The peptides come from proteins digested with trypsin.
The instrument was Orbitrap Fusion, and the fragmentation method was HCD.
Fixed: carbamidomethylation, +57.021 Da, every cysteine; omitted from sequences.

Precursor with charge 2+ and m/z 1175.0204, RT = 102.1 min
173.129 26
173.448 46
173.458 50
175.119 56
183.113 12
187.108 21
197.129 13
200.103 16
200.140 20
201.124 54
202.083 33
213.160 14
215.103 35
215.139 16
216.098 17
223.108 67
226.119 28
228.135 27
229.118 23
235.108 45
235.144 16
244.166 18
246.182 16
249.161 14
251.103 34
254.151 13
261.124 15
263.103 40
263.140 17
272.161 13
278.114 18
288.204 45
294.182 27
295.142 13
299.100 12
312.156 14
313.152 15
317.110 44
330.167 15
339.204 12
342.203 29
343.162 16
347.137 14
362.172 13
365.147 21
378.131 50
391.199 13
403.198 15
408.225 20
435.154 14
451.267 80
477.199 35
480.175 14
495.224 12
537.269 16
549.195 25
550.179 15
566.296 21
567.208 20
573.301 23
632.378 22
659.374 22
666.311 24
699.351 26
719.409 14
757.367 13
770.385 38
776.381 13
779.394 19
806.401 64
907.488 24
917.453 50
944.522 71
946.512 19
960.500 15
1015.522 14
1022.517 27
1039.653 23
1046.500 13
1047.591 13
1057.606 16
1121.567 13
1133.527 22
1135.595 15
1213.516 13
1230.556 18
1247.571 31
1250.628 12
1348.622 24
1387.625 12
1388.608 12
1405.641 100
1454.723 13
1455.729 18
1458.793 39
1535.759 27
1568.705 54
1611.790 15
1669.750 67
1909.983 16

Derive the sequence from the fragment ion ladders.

The precursor ion (m/z 1175.0204, charge 2+) has a neutral mass of 2348.026 Da.

y ladder, read from the C-terminal end, beginning with water plus a proton (19.018):
y1 175.119: +156.101 = R
y2 288.204: +113.085 = L/I
y3 451.267: +163.063 = Y
y4 566.296: +115.029 = D
y6 770.385: +204.089 = a gap (could be F + G, in either order)
y7 917.453: +147.068 = F
y8 1046.500: +129.047 = E
y9 1133.527: +87.027 = S
y10 1247.571: +114.044 = N
y11 1348.622: +101.051 = T
y12 1405.641: +57.019 = G
y13 1568.705: +163.064 = Y
y14 1669.750: +101.045 = T
Step from the last y ion to MH+: 679.28 = an unassigned stretch

b series (read from the N-terminus; start 1.007, a proton):
b2 251.103: +250.096 = a gap (could be S + Y, in either order)
b3 365.147: +114.044 = N
b5 567.208: +202.061 = a gap (could be A + M, or D + S, in either order)

Given the precursor mass, the b ion at 567.208 and the y ion at 1669.750 break bonds that are 113.08 apart: L/I

The steps fix <gap 250.096>N<gap 202.061>LTYGTNSEF<gap 204.089>DYLR, where a mass stands for residues that they leave open. L = Leu or Ile.

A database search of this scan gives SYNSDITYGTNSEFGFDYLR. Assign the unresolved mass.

250.096: SY, 250.095 by calculation
202.061: SD, 202.059 by calculation
204.089: GF, 204.090 by calculation
Calculated mass 2348.023 Da; observed 2348.026 Da.

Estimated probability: 0.99
Peak annotations: 175.119 y1, 223.108 a2, 251.103 b2, 288.204 y2, 299.100 int. NSD-H2O, 312.156 int. DIT-H2O, 317.110 int. NSD, 330.167 int. DIT, 347.137 b3-H2O, 365.147 b3, 435.154 b4-NH3, 451.267 y3, 480.175 int. YNSD, 549.195 b5-H2O, 550.179 b5-NH3, 566.296 y4, 567.208 b5, 770.385 y6, 917.453 y7, 1046.500 y8, 1133.527 y9, 1230.556 y10-NH3, 1247.571 y10, 1348.622 y11, 1387.625 y12-H2O, 1388.608 y12-NH3, 1405.641 y12, 1568.705 y13, 1669.750 y14